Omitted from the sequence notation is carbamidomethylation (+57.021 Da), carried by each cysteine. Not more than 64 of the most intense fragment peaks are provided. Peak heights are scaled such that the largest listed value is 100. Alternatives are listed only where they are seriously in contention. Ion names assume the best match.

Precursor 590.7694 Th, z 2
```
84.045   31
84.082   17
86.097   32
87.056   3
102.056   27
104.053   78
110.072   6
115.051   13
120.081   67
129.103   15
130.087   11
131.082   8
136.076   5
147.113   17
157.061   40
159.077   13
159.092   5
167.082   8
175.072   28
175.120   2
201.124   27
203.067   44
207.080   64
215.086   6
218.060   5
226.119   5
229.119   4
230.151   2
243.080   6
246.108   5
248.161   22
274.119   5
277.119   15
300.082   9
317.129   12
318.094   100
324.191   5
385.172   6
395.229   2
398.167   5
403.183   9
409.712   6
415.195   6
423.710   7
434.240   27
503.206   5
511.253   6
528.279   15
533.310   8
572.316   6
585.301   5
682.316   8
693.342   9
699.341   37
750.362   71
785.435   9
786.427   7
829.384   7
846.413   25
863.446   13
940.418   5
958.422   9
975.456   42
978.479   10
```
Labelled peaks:
ion	m/z
y1	147.11
y2	248.16
y3	434.24
y4	533.31
y5	693.34
y6	750.36
y7	863.45
y8	978.48
b2	203.07
b3	318.09
y1-H2O	129.10
y1-NH3	130.09
y2-H2O	230.15
y7-NH3	846.41
y7-NH3++	423.71
b3-H2O	300.08
a2	175.07
internal-GCV	317.13
internal-GCVW	503.21
imm. K-NH3	84.08
imm. L/I	86.10
imm. W	159.09
Putative peptide: SDDLGCVWTK [0.99]
Mods: only the fixed ones
Molecular formula: C50H77N13O18S
Calculated mass: 1179.5230 Da
Precursor error: +1.0 ppm
Intensity explained: 43%
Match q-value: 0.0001
Protein's organism: Helicobacter pylori
Observed mass: 1179.524 Da
Residues whose order the peaks leave open: S1-D2

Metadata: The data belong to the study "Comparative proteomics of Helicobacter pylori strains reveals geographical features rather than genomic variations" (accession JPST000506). Recorded for this sample: organism: Helicobacter pylori. Proteins were digested with trypsin.